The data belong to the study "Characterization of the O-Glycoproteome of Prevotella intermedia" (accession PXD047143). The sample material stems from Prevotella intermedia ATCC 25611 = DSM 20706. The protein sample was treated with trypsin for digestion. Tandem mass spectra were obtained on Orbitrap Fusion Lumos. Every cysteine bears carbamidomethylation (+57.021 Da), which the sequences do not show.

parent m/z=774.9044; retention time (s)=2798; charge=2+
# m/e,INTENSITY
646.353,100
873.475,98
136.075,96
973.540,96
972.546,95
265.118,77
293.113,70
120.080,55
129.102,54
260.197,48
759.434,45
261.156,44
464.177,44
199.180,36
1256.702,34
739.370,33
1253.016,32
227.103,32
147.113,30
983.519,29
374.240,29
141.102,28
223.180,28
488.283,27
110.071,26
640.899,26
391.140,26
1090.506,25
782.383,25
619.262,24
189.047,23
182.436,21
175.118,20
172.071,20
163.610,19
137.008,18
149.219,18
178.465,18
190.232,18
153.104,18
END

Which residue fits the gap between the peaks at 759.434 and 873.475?
A difference of 114.041 is observed; it matches asparagine (N), residue mass 114.043.

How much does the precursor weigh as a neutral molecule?
Computed: 1547.794 Da. Method: (m/z − 1.00728) × 2.

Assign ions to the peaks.
147.113 = y1, 261.156 = y3, 374.240 = y4, 488.283 = y5, 646.353 = y7, 759.434 = y8, 873.475 = y9, 972.546 = y10, 1256.702 = y13, 293.113 = b2, 464.177 = b4, 129.102 = y1-H2O, 265.118 = a2, 172.071 = internal GN, 136.075 = immonium Y

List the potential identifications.
YEGNIVNISANIGGK [0.99]

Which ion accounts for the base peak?
The peak at m/z 646.353 comes from y7, that is, the last 7 residues (SANIGGK), charge 1+.

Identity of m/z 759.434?
m/z 759.434 is identified as y8, representing the last 8 residues (ISANIGGK), charge 1+.

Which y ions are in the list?
y1, y3, y4, y5, y7, y8, y9, y10 and y13.

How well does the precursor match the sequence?
Computed m/z 774.9045, giving -0.1 ppm error.